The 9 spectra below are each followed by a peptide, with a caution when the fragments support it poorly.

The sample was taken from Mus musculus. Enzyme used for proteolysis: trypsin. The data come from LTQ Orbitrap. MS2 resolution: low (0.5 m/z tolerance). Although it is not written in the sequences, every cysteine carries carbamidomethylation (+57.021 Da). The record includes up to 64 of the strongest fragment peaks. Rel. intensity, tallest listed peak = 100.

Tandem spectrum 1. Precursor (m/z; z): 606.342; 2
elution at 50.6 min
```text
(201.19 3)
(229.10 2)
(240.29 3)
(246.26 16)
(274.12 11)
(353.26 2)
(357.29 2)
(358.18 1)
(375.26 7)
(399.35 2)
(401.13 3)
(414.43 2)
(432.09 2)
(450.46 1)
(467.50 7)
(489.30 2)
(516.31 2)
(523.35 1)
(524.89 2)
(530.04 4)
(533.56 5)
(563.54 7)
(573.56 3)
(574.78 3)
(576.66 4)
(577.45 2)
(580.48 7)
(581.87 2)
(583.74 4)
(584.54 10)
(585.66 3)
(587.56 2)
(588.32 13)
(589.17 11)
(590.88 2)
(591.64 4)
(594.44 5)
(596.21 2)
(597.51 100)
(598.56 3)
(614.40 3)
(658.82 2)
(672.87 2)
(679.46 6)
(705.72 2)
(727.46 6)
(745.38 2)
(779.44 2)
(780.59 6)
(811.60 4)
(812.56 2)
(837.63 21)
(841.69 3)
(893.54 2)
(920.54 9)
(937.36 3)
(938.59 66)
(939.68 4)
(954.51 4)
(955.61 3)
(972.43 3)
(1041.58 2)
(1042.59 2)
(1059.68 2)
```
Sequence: CITGTVLNISK[Label:13C(6)] 0.99
Bonds covered: 7 of 10 | Source protein: Ribosomal L1 domain-containing protein 1 (Rsl1d1, Q8BVY0) | Position in protein: 196-206 | Taxon: Mus musculus
Peak annotations: 240.29 -> y(2) | 246.26 -> a(2) | 274.12 -> b(2) | 375.26 -> b(3) | 467.50 -> y(4) | 563.54 -> y(5)-NH3 | 580.48 -> y(5) | 597.51 -> precursor-H2O(2+) | 614.40 -> b(6)-H2O | 679.46 -> y(6) | 727.46 -> b(7)-H2O | 745.38 -> b(7) | 780.59 -> y(7) | 837.63 -> y(8) | 920.54 -> y(9)-H2O | 938.59 -> y(9) | 939.68 -> y(9) iso1 | 954.51 -> b(9)-H2O | 972.43 -> b(9) | 1041.58 -> b(10)-H2O

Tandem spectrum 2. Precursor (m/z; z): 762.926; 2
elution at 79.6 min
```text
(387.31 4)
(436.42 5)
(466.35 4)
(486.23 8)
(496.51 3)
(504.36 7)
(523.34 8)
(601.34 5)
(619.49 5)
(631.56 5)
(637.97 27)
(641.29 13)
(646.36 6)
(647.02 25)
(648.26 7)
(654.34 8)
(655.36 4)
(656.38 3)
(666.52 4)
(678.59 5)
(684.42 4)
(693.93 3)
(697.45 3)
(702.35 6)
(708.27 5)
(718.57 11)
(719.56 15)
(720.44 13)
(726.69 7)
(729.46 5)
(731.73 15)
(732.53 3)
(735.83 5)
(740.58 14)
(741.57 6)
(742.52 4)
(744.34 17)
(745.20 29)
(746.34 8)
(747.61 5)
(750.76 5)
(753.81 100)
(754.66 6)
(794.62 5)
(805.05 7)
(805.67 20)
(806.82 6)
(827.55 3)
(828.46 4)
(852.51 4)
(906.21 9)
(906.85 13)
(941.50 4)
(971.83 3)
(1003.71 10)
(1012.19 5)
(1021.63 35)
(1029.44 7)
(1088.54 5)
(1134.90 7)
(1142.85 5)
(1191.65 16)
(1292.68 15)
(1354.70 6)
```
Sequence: TMTGLDTPVLMVIK[Label:13C(6)] 0.99
Bonds covered: 7 of 13 | Source protein: Oxidation resistance protein 1 (Oxr1, Q4KMM3) | Position in protein: 747-760 | Taxon: Mus musculus
Peak annotations: 486.23 -> b(5)-H2O | 496.51 -> y(4) | 504.36 -> b(5) | 601.34 -> b(6)-H2O | 637.97 -> y(12)-H2O(2+) | 647.02 -> y(12)(2+) | 702.35 -> b(7)-H2O | 708.27 -> y(6) | 753.81 -> precursor-H2O(2+) | 805.67 -> y(7) | 806.82 -> y(7) iso1 | 906.85 -> y(8) | 1003.71 -> y(9)-H2O | 1021.63 -> y(9) | 1029.44 -> b(10) | 1191.65 -> y(11) | 1292.68 -> y(12) | 1354.70 -> b(13)-H2O

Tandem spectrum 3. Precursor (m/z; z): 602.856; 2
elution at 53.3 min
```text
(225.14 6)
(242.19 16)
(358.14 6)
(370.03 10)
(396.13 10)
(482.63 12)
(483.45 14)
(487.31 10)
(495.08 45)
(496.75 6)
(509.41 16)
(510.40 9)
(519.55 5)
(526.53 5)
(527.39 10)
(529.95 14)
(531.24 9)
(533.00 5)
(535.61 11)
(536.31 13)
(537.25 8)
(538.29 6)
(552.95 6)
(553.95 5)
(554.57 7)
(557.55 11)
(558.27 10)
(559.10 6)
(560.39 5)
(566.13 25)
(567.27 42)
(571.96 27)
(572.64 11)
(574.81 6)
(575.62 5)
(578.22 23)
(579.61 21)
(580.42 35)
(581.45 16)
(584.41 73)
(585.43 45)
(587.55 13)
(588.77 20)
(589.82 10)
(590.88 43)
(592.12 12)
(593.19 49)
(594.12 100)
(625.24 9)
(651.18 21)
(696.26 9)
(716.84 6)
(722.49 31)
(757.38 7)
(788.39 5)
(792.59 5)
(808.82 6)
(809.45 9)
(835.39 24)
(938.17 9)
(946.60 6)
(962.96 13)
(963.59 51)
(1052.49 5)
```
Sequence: LQQIAAALENK[Label:13C(6)] 0.99
Bonds covered: 7 of 10
Peak annotations: 225.14 -> b(2)-NH3 | 242.19 -> b(2) | 396.13 -> y(3) | 482.63 -> y(9)(2+) | 483.45 -> b(4) | 509.41 -> y(4) | 536.31 -> b(5)-H2O | 554.57 -> b(5) | 580.42 -> y(5) | 581.45 -> y(5) iso1 | 594.12 -> precursor-H2O(2+) | 722.49 -> y(7) | 792.59 -> b(8)-NH3 | 809.45 -> b(8) | 946.60 -> y(9)-NH3 | 963.59 -> y(9) | 1052.49 -> b(10)

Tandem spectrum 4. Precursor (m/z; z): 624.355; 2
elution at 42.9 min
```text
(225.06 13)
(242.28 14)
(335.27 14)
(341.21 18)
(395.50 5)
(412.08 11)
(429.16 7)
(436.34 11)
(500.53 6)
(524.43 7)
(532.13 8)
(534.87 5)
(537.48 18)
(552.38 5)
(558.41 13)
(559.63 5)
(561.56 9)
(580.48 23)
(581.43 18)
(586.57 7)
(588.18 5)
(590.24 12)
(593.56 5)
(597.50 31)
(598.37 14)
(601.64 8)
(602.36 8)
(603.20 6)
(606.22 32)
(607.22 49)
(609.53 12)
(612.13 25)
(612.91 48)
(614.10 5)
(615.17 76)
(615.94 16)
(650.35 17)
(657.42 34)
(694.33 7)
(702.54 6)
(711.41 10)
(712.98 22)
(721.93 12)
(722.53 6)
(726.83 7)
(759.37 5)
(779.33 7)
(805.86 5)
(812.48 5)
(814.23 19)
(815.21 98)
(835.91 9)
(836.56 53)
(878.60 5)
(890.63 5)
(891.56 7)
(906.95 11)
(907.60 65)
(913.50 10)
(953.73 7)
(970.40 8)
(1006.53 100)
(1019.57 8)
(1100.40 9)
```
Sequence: LQVAGEITTGPR[Label:13C(6)] 0.99
Bonds covered: 8 of 11
Peak annotations: 225.06 -> b(2)-NH3 | 242.28 -> b(2) | 335.27 -> y(3) | 341.21 -> b(3) | 412.08 -> b(4) | 436.34 -> y(4) | 537.48 -> y(5) | 580.48 -> b(6)-H2O | 615.17 -> precursor-H2O(2+) | 650.35 -> y(6) | 694.33 -> b(7)-NH3 | 711.41 -> b(7) | 812.48 -> b(8) | 836.56 -> y(8) | 890.63 -> y(9)-NH3 | 907.60 -> y(9) | 913.50 -> b(9) | 953.73 -> b(10)-NH3 | 970.40 -> b(10) | 1006.53 -> y(10)

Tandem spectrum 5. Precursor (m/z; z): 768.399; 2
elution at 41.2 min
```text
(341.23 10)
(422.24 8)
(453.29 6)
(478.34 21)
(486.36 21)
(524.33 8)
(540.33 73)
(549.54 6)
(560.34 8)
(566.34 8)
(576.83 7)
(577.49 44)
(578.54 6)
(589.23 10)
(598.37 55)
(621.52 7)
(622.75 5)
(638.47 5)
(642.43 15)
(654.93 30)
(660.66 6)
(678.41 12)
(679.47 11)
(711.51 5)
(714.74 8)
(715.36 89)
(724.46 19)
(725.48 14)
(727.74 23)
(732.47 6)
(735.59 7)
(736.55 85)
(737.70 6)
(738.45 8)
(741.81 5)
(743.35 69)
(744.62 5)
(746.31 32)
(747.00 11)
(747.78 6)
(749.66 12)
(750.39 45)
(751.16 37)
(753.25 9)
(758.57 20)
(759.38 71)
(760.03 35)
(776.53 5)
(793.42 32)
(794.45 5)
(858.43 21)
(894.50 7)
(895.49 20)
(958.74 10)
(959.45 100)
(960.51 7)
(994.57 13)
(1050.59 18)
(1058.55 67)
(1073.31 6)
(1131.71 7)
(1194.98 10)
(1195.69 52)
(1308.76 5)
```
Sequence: NLLHVTDTGVGM[Oxidation]TR[Label:13C(6)] 0.99
Bonds covered: 9 of 13 | Source protein: Endoplasmin (Hsp90b1, P08113) | Position in protein: 143-156 | Taxon: Mus musculus
Peak annotations: 341.23 -> b(3) | 478.34 -> b(4) | 486.36 -> y(4) | 560.34 -> b(5)-NH3 | 577.49 -> b(5) | 578.54 -> b(5) iso1 | 598.37 -> y(11)(2+) | 642.43 -> y(6) | 654.93 -> y(12)(2+) | 678.41 -> b(6) | 711.51 -> y(13)(2+) | 743.35 -> y(7) | 759.38 -> precursor-H2O(2+) | 776.53 -> b(7)-NH3 | 793.42 -> b(7) | 794.45 -> b(7) iso1 | 858.43 -> y(8) | 894.50 -> b(8) | 959.45 -> y(9) | 960.51 -> y(9) iso1 | 1050.59 -> b(10) | 1058.55 -> y(10) | 1195.69 -> y(11) | 1308.76 -> y(12)

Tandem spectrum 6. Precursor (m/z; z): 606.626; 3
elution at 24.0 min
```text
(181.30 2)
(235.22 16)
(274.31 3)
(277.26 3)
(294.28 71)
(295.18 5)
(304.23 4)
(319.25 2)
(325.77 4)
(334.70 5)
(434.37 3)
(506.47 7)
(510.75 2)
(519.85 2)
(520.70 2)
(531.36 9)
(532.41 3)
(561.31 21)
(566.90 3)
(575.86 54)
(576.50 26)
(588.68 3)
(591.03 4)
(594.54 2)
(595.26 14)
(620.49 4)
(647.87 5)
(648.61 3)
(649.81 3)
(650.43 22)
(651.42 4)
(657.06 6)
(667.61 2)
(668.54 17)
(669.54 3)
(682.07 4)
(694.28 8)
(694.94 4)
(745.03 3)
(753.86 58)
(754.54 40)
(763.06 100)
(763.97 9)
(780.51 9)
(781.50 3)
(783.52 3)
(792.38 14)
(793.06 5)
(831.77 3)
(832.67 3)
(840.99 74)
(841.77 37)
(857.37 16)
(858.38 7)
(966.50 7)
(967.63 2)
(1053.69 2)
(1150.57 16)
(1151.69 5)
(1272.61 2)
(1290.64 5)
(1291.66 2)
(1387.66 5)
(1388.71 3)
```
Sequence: HPSK[Label:13C(6)]PDPSGECNPDLR[Label:13C(6)] 0.99
Bonds covered: 11 of 15 | Source protein: Histone-binding protein RBBP4 (Rbbp4, Q60972) | Position in protein: 157-172 | Taxon: Mus musculus
Peak annotations: 181.30 -> y(1) | 235.22 -> b(2) | 294.28 -> y(2) | 304.23 -> b(3)-H2O | 506.47 -> y(4) | 519.85 -> b(10)(2+) | 561.31 -> y(15)(3+) | 566.90 -> y(10)-H2O(2+) | 575.86 -> y(10)(2+) | 620.49 -> y(5) | 647.87 -> b(12)-H2O(2+) | 650.43 -> b(6)-H2O | 657.06 -> b(12)(2+) | 668.54 -> b(6) | 669.54 -> b(6) iso1 | 682.07 -> y(12)(2+) | 753.86 -> b(14)-H2O(2+) | 763.06 -> b(14)(2+) | 780.51 -> y(6) | 781.50 -> y(6) iso1 | 783.52 -> y(14)-H2O(2+) | 792.38 -> y(14)(2+) | 840.99 -> y(15)(2+) | 966.50 -> y(8) | 967.63 -> y(8) iso1 | 1053.69 -> y(9) | 1150.57 -> y(10) | 1151.69 -> y(10) iso1

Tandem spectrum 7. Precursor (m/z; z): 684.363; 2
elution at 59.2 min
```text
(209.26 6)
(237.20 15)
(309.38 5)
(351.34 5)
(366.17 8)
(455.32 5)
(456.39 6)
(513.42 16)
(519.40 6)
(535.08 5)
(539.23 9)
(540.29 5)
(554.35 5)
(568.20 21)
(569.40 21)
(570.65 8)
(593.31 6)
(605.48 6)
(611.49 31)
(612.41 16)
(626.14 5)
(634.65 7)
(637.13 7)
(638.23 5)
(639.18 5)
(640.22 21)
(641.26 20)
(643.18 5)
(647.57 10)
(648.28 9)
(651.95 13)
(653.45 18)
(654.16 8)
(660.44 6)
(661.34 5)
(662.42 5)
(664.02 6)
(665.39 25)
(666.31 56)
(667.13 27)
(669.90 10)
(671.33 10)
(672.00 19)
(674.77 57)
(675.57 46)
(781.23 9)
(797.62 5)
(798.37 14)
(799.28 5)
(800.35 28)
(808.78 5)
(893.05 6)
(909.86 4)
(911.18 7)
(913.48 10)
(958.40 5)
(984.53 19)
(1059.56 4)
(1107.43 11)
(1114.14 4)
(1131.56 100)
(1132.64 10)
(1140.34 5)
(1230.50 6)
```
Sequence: HVFAIFNTEQR[Label:13C(6)] 0.50; alternatively HVFALFNTEQR[Label:13C(6)] 0.50
Peak annotations, taking the likeliest candidate: 209.26 -> a(2) | 237.20 -> b(2) | 366.17 -> b(3)-H2O | 455.32 -> b(4) | 539.23 -> y(4) | 568.20 -> b(5) | 653.45 -> y(5) | 800.35 -> y(6) | 913.48 -> y(7) | 984.53 -> y(8) | 1059.56 -> b(9) | 1131.56 -> y(9) | 1132.64 -> y(9) iso1

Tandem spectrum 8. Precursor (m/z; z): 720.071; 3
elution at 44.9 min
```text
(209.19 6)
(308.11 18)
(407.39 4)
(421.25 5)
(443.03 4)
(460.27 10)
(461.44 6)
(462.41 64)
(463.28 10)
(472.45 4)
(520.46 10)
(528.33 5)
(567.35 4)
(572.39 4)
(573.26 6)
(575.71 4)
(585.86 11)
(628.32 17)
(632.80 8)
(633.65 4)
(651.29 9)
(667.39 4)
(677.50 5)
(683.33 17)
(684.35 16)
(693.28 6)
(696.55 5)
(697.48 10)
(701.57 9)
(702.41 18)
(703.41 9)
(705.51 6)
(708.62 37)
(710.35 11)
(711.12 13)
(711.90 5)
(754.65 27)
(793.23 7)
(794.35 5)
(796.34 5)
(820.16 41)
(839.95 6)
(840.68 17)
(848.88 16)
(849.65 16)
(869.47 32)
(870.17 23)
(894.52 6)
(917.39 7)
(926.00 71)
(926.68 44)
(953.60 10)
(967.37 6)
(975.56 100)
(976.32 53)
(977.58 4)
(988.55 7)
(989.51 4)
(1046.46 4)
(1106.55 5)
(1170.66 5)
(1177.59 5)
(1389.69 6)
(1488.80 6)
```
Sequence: AHVIVMAATNR[Label:13C(6)]PNSIDPALR[Label:13C(6)] 0.99
Bonds covered: 10 of 19 | Source protein: Transitional endoplasmic reticulum ATPase (Vcp, Q01853) | Position in protein: 339-358 | Taxon: Mus musculus
Peak annotations: 209.19 -> b(2) | 308.11 -> b(3) | 421.25 -> b(4) | 462.41 -> y(4) | 463.28 -> y(4) iso1 | 520.46 -> b(5) | 585.86 -> b(11)(2+) | 632.80 -> y(11)(2+) | 651.29 -> b(6) | 683.33 -> y(12)(2+) | 696.55 -> y(19)(3+) | 710.35 -> y(13)-H2O(2+) or y(13)-NH3(2+) | 754.65 -> y(14)(2+) | 820.16 -> y(15)(2+) | 848.88 -> b(16)(2+) | 869.47 -> y(16)(2+) | 894.52 -> b(9) | 926.00 -> y(17)(2+) | 975.56 -> y(18)(2+) | 988.55 -> y(9) | 1170.66 -> b(11)

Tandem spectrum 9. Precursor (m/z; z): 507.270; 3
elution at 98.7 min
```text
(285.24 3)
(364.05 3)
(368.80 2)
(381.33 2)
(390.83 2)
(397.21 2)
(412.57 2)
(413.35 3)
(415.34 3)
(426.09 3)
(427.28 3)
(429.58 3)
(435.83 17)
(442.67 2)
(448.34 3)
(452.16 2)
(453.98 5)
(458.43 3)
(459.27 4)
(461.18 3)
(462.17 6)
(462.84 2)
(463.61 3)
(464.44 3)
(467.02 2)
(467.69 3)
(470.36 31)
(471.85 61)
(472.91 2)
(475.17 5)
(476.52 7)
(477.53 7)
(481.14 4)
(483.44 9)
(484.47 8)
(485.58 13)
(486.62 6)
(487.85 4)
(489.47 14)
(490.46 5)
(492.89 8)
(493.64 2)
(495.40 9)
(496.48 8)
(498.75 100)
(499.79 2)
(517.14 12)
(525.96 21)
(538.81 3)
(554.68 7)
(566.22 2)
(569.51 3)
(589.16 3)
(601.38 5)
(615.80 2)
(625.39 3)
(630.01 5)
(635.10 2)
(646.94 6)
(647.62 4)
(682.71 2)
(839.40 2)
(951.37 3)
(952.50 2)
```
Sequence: NLLHVTDTGVGMTR[Label:13C(6)] 0.30; alternatively another sequence or form 0.70
Peak annotations: 470.36 -> y(4) | 471.85 -> y(9)(2+) | 517.14 -> b(10)-H2O(2+) or b(10)-NH3(2+) | 525.96 -> b(10)(2+) | 951.37 -> b(9) | 952.50 -> b(9) iso1